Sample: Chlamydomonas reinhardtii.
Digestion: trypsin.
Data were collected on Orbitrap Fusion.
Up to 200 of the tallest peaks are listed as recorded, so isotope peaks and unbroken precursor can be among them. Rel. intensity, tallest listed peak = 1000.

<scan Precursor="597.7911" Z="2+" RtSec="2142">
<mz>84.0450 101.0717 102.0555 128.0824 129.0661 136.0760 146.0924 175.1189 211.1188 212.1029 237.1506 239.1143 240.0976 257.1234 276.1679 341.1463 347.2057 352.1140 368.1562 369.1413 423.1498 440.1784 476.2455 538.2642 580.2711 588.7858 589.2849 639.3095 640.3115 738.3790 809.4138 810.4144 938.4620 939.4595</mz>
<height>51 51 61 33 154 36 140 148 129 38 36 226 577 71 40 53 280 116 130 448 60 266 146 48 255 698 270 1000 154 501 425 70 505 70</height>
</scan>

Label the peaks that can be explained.
84.0450 imm E-H2O, 101.0717 a1+, 102.0555 imm E, 136.0760 imm Y, 175.1189 y1+, 239.1143 b2-H2O+, 240.0976 b2-NH3+, 257.1234 b2+, 276.1679 y2+, 347.2057 y3+, 368.1562 b3-H2O+, 369.1413 b3-NH3+, 440.1784 b4-NH3+, 476.2455 y4+, 538.2642 b5-H2O+, 588.7858 parent-H2O++, 589.2849 parent-H2O++ isotope, 639.3095 y5+, 640.3115 y5+ isotope, 738.3790 y6+, 809.4138 y7+, 810.4144 y7+ isotope, 938.4620 y8+, 939.4595 y8+ isotope

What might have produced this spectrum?
QQEAVYEATR (confident, 99%)

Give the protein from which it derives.
Suppressor of forked domain-containing protein (CHLRE_16g670300v5, A0A2K3CUA0), residues 334 to 343.

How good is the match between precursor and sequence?
Calculated m/z 597.7911 implies an error of 0.0 ppm.

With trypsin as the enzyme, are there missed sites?
It has none.